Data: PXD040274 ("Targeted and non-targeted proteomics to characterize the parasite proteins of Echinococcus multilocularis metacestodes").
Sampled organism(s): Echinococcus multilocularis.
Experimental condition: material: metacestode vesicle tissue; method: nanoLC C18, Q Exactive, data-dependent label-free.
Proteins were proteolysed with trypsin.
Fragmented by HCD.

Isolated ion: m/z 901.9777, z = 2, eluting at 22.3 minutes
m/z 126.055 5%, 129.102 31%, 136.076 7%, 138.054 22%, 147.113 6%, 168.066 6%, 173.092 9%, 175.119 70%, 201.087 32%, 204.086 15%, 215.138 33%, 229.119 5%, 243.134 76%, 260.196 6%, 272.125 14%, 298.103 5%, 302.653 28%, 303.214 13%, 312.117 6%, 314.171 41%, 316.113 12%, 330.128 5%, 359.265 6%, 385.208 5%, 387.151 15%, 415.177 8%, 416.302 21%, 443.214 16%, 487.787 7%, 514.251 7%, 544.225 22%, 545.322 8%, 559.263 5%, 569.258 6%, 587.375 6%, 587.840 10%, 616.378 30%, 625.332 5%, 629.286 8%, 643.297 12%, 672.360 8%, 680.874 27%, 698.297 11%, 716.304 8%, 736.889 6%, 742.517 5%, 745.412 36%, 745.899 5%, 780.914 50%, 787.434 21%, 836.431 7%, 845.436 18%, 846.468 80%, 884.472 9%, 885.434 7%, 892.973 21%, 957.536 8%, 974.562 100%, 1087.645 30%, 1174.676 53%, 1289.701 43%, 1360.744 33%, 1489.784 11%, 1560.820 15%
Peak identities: 173.092 -> internal-EA-CO, 175.119 -> y1, 201.087 -> internal-EA, 215.138 -> a2, 243.134 -> b2, 272.125 -> internal-AEA, 298.103 -> internal-EAD-H2O, 303.214 -> y2, 312.117 -> internal-EAE-H2O, 314.171 -> b3, 316.113 -> internal-EAD, 330.128 -> internal-EAE, 387.151 -> internal-AEAD, 416.302 -> y3, 443.214 -> b4, 487.787 -> y8²⁺, 514.251 -> b5, 587.840 -> y10²⁺, 616.378 -> y5, 672.360 -> y12-NH3²⁺, 680.874 -> y12²⁺, 698.297 -> b7-H2O, 716.304 -> b7, 736.889 -> y13-NH3²⁺, 745.412 -> y6, 780.914 -> y14²⁺, 836.431 -> y15-H2O²⁺, 845.436 -> y15²⁺, 846.468 -> y7, 892.973 -> prec-H2O²⁺, 957.536 -> y8-NH3, 974.562 -> y8, 1087.645 -> y9, 1174.676 -> y10, 1289.701 -> y11, 1360.744 -> y12, 1489.784 -> y13, 1560.820 -> y14
Top candidate: LEAEADSIKTEAEIKR (99%)
Mass error: -0.7 ppm
Matched intensity: 79%
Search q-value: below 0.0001
Observed mass: 1801.941 Da